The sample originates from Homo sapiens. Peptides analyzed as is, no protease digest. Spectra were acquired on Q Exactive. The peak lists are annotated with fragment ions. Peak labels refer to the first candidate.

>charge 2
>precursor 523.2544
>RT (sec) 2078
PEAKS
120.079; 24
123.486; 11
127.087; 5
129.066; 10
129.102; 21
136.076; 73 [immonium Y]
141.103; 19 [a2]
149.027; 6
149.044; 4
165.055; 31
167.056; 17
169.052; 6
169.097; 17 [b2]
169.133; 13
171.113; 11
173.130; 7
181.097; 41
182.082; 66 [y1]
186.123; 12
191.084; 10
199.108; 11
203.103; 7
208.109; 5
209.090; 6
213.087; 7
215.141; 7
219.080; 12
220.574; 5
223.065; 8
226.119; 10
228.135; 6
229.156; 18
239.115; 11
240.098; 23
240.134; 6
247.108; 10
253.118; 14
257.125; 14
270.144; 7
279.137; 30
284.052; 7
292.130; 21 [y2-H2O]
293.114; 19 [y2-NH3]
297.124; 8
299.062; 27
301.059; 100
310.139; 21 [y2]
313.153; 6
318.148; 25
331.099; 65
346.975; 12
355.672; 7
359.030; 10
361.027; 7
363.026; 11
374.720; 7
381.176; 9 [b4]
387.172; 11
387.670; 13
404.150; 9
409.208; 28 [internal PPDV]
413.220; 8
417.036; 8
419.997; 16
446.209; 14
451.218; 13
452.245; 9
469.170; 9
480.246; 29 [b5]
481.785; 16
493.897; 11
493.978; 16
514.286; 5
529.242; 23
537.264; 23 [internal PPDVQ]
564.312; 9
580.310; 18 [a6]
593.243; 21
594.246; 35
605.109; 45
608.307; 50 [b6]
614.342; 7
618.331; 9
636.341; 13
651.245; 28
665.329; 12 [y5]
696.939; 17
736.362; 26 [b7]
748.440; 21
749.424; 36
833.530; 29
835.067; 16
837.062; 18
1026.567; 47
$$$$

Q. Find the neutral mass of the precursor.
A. The neutral mass is 1044.494 Da, from (m/z − 1.00728) × 2.

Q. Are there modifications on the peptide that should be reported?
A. None to report.

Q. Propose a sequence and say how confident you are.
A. APPDVQQQY
Match confidence: 0.99

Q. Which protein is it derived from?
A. Peroxisomal biogenesis factor 3 (PEX3, P56589), residues 156 to 164.